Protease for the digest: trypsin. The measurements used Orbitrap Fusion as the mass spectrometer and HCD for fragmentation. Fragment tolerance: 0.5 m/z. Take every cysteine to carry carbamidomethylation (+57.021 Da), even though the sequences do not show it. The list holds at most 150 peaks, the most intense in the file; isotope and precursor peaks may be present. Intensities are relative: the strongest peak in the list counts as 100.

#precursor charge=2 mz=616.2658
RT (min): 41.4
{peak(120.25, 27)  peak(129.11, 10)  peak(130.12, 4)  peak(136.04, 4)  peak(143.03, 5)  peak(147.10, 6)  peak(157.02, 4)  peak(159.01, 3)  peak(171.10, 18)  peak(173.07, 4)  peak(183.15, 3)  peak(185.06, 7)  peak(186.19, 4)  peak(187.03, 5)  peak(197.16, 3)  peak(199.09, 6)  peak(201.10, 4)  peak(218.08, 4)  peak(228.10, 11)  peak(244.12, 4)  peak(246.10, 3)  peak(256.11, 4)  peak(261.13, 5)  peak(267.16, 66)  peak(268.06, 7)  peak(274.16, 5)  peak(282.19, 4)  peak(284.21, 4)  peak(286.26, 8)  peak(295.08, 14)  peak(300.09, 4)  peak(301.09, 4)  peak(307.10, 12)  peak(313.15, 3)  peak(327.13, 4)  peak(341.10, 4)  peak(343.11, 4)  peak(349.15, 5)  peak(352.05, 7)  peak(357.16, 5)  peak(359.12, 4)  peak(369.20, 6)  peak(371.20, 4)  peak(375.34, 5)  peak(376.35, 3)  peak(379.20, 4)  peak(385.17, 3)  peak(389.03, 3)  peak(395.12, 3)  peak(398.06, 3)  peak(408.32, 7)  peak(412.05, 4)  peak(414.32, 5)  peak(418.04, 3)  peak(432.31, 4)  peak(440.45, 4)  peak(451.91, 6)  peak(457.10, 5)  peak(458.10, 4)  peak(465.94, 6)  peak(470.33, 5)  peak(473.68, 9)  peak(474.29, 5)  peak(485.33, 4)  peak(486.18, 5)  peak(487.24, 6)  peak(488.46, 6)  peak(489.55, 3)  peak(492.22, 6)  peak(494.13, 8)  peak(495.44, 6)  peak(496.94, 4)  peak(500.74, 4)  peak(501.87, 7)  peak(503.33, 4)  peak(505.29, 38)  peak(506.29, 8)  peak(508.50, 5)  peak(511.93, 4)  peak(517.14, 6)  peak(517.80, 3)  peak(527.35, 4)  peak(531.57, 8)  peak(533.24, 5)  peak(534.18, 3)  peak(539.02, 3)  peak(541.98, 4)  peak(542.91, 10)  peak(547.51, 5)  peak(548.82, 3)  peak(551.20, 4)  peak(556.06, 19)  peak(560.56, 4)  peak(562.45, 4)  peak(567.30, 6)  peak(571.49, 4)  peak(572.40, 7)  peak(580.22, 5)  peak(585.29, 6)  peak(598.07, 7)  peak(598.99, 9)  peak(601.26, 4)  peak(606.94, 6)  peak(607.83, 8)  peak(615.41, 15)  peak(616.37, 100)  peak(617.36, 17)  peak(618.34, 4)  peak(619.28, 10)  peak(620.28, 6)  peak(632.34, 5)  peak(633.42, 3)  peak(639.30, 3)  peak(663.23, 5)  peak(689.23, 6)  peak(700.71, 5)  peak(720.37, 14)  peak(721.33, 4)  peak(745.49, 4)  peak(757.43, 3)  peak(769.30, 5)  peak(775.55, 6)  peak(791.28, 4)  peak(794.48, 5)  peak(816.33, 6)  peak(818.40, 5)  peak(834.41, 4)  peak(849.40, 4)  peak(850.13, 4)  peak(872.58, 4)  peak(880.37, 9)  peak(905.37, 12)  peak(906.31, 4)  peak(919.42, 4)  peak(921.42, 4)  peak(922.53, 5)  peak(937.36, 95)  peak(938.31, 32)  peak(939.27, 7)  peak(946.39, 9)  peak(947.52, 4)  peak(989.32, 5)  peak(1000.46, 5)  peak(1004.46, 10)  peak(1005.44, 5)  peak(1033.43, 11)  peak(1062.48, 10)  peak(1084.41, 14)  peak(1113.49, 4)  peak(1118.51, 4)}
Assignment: FFGCTNPTCK (0.99)
PTMs: only the fixed ones
Chemical formula: C53H78N14O16S2
Matched intensity: 30%
Bonds covered: 8 of 9
Measured neutral mass: 1230.517 Da
Order not shown by the fragments: P7-T8
Fragment assignments:
ion	m/z
y8	937.36
a2	267.16
y4	505.29
y8 isotope	938.31
y9	1084.41
b2	295.08
y6	720.37
y2	307.10
y1-H2O	129.11
y5	619.28
y9²⁺	542.91
y7	880.37
y4 isotope	506.29
b4-H2O	494.13
y1	147.10
y4-H2O	487.24
y6 isotope	721.33
y5-H2O	601.26